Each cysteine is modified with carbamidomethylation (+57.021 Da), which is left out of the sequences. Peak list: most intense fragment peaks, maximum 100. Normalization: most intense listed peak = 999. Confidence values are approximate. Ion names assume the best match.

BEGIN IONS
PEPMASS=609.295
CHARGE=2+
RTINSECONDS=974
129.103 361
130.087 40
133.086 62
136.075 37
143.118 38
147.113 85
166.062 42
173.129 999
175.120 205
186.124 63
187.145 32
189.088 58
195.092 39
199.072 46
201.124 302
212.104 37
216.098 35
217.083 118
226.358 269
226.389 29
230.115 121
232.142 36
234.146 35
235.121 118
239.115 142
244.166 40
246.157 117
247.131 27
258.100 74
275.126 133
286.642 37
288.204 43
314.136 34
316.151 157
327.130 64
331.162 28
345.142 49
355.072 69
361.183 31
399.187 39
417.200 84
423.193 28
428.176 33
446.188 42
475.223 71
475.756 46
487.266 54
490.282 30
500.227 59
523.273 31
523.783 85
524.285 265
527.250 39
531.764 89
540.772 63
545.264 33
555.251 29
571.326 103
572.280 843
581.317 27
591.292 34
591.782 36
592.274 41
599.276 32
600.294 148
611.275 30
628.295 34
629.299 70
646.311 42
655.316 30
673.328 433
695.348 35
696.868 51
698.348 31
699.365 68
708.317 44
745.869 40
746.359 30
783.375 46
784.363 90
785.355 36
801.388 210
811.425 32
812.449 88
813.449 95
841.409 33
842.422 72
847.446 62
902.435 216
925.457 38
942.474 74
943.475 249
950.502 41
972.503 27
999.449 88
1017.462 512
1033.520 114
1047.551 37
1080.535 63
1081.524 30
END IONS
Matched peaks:
m/z 175.120: y1+
m/z 361.183: y3+
m/z 475.223: y5+
m/z 572.280: y6+
m/z 286.642: y6++
m/z 673.328: y7+
m/z 801.388: y8+
m/z 902.435: y9+
m/z 1017.462: y10+
m/z 201.124: b2+
m/z 316.151: b3+
m/z 417.200: b4+
m/z 545.264: b5+
m/z 646.311: b6+
m/z 555.251: y6-NH3+
m/z 655.316: y7-H2O+
m/z 783.375: y8-H2O+
m/z 784.363: y8-NH3+
m/z 999.449: y10-H2O+
m/z 500.227: y10-H2O++
m/z 399.187: b4-H2O+
m/z 527.250: b5-H2O+
m/z 628.295: b6-H2O+
m/z 173.129: a2+
m/z 600.294: precursor-H2O++
m/z 189.088: int. DT-CO
m/z 199.072: int. DT-H2O
m/z 212.104: int. PGG
m/z 217.083: int. DT
m/z 230.115: int. TQ
m/z 327.130: int. DTQ-H2O
m/z 331.162: int. TQT
m/z 345.142: int. DTQ
m/z 446.188: int. DTQT
Interpretation: SIDTQTPGGADR - strong
PTMs: none
Formula: C48H80N16O21
Cleavages seen: 8 of 11
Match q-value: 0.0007
Source protein: Protein FAM117B (FAM117B, Q6P1L5)
Residues: 391-402
Order not fixed by the main ion series: S1-I2, A10-D11

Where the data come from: The material is from Homo sapiens. Conditions of this sample: strain: MCF7; material: cells; extract: pan-14-3-3 immunoprecipitation. The peptides result from digestion with trypsin. The mass spectrometer used was Orbitrap Exploris 480, with HCD as the fragmentation method.